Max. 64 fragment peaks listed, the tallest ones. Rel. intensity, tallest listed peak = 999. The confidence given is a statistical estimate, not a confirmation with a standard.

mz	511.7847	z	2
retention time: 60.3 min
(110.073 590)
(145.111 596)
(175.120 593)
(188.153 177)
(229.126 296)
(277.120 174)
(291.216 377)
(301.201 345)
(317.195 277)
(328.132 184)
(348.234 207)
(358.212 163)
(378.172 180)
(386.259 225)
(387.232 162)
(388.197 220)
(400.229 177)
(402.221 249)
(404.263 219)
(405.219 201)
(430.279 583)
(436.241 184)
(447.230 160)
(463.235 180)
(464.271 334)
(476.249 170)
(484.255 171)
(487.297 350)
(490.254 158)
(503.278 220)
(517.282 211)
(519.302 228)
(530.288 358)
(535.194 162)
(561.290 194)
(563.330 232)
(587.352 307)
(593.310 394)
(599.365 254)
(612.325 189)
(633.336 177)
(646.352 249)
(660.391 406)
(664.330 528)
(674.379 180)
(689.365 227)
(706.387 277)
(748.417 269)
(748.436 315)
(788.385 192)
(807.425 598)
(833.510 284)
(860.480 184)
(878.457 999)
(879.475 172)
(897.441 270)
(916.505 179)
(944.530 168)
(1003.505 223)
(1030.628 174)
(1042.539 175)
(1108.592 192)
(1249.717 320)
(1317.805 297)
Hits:
1. [+144.1021]-ATFEALAR | very strong
Mass error: -12.7 ppm | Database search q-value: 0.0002 | Organism: Acidithiobacillus ferrooxidans | Measured neutral mass: 1021.555 Da | Order taken from the database: L6-A7
Peaks accounted for: 175.120 is y1, 430.279 is y4, 706.387 is y6, 807.425 is y7, 317.195 is b2, 464.271 is b3, 593.310 is b4, 664.330 is b5, 229.126 is y2-NH3, 689.365 is y6-NH3, 188.153 is a1, 503.278 is precursor-NH3 2+, 145.111 is intact tag

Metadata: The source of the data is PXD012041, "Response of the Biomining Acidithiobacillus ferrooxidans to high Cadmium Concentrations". The material is from Acidithiobacillus ferrooxidans ATCC 53993. Recorded for this sample: strain: ATCC 53993; material: cells; itraq mix: control (114), adapted to 100 mM CdSO4 (115), 60 min shock in 75 mM CdSO4 (116). Proteolysis: trypsin. Instrument of acquisition: TripleTOF 5600.